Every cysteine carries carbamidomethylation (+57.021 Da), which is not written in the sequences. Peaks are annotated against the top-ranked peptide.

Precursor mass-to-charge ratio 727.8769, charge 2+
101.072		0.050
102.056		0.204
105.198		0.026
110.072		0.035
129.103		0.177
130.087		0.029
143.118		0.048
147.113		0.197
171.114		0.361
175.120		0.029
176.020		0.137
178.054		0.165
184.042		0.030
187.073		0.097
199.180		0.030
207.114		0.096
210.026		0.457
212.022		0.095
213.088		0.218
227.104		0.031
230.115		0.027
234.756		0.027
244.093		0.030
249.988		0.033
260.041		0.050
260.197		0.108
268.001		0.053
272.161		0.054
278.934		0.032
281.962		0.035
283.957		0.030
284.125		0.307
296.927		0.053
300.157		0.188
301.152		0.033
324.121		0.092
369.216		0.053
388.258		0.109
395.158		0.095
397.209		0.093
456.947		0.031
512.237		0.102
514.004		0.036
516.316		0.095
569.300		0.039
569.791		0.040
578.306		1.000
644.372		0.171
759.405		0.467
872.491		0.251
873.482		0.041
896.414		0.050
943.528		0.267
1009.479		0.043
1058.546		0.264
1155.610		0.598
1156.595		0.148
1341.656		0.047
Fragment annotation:
mz,ion
578.306,y11^2+
1155.610,y11
759.405,y7
171.114,b2
284.125,internal GQ[+0.9840]P
943.528,y9
1058.546,y10
872.491,y8
213.088,internal PD
147.113,y1
300.157,b3
129.103,y1-H2O
644.372,y6
388.258,y4
260.197,y2
512.237,b5
187.073,internal GQ[+0.9840]
516.316,y5
397.209,b4
272.161,a3
369.216,a4
101.072,imm(Q)
143.118,a2
1341.656,y13
569.791,y11-NH3^2+
569.300,y11-H2O^2+
227.104,internal Q[+0.9840]P
244.093,internal DQ
130.087,y1-NH3
Best hit: LGQ[+0.9840]PDALDQQGALK - 99%
Modified residues: deamidation on Q3 | Calculated monoisotopic mass: 1453.7413 Da | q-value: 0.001 | Observed mass: 1453.739 Da | Order taken from the database: G11-A12

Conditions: Proteins were cut into peptides with trypsin. Source instrument: Q Exactive.